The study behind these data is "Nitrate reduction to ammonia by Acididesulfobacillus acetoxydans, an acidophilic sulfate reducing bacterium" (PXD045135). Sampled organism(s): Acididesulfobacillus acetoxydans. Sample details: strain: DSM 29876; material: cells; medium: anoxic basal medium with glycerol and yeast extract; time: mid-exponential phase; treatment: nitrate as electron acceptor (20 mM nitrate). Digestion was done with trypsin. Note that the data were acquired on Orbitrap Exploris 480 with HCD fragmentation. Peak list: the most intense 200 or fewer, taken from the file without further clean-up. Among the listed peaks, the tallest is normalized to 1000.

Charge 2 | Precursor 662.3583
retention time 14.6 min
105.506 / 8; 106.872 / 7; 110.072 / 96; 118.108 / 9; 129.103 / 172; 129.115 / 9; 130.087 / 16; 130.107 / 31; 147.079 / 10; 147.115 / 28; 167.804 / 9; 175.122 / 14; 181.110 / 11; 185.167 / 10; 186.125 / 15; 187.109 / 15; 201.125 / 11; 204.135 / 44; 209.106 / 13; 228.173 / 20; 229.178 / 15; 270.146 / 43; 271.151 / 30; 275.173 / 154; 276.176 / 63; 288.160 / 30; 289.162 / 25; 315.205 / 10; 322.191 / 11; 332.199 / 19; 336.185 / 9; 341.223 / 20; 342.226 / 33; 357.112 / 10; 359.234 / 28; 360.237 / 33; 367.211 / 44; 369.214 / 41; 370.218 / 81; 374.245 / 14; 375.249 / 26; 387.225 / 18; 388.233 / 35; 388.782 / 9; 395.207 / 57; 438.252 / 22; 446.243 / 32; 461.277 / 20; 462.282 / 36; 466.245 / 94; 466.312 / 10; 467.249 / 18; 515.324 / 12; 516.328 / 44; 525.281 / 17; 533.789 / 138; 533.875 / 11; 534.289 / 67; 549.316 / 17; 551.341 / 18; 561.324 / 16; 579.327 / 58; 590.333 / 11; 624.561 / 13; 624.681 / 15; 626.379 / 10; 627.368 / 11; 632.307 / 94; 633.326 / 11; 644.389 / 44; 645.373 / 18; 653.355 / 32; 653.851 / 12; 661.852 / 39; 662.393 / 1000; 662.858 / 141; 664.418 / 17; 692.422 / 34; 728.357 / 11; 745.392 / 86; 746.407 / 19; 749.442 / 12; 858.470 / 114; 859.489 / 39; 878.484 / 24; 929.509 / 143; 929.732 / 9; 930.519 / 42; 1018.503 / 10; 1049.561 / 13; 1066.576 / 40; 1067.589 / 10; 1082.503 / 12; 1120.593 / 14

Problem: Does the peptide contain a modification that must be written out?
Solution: None.

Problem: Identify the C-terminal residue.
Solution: K, lysine.

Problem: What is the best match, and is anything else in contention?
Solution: GSIHALLGENGAGK
Est. probability: 99%

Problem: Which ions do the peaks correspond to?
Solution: 110.072 is immonium H; 129.103 is y1-H2O; 130.087 is y1-NH3; 130.107 is y1-H2O isotope; 147.115 is y1; 181.110 is HA-CO internal; 186.125 is y2-H2O; 187.109 is y2-NH3; 201.125 is SI internal; 204.135 is y2; 209.106 is HA internal; 275.173 is y3; 276.176 is y3 isotope; 322.191 is IHA internal; 332.199 is y4; 367.211 is a4; 395.207 is b4; 438.252 is a5; 446.243 is y5; 466.245 is b5; 467.249 is b5 isotope; 525.281 is b11^2+; 533.789 is y11^2+; 534.289 is y11^2+ isotope; 561.324 is b6-H2O; 579.327 is b6; 590.333 is y12^2+; 632.307 is y7; 653.355 is prec-H2O^2+; 653.851 is prec-H2O^2+ isotope; 664.418 is a7; 692.422 is b7; 728.357 is y8-NH3; 745.392 is y8; 749.442 is b8; 858.470 is y9; 878.484 is b9; 929.509 is y10; 930.519 is y10 isotope; 1049.561 is b11; 1066.576 is y11; 1120.593 is b12

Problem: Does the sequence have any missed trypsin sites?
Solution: Missed cleavages: none.

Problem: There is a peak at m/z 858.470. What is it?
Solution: Assignment for m/z 858.470: y9, i.e. the last 9 residues (LLGENGAGK), charge 1+.

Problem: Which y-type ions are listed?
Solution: y1, y2, y3, y4, y5, y7, y8, y9, y10, y11 and y12.